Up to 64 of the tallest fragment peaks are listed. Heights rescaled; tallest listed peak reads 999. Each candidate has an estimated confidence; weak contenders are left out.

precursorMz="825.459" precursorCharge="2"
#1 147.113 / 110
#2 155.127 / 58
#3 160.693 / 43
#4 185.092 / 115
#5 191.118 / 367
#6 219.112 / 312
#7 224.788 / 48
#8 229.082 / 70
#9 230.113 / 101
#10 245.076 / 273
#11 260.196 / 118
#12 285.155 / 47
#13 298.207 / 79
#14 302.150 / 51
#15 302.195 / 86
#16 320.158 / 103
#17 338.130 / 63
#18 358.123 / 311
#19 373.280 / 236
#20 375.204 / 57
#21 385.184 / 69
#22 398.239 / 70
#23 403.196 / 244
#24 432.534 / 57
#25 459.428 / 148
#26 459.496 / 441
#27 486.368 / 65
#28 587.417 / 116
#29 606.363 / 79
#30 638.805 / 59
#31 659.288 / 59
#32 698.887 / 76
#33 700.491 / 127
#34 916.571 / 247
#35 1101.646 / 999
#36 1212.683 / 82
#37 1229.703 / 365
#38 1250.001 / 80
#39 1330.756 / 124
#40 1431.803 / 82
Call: AFTTQGQSELTLLLK
Probability correct: 99%
Other contenders: n/a
Elemental formula: C74H124N18O24
Monoisotopic mass: 1648.9036 Da
Protein match: eIF5-mimic protein 2 (BZW1, Q7L1Q6)
Position in protein: 330-344
Organism: Homo sapiens
Measured neutral mass: 1648.903 Da
Marked peaks:
147.113  y1
191.118  a2
219.112  b2
230.113  TQ internal
260.196  y2
302.150  b3-H2O
320.158  b3
373.280  y3
403.196  b4-H2O
486.368  y4
587.417  y5
606.363  y11-H2O++
700.491  y6
916.571  y8
1101.646  y10
1212.683  y11-NH3
1229.703  y11
1330.756  y12
1431.803  y13

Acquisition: Species of origin: Homo sapiens. The sample: strain: U2OS; material: whole cell lysate; method: SILAC (light vs heavy arginine), Q Exactive Top10 DDA. The peptide ions were fragmented by HCD.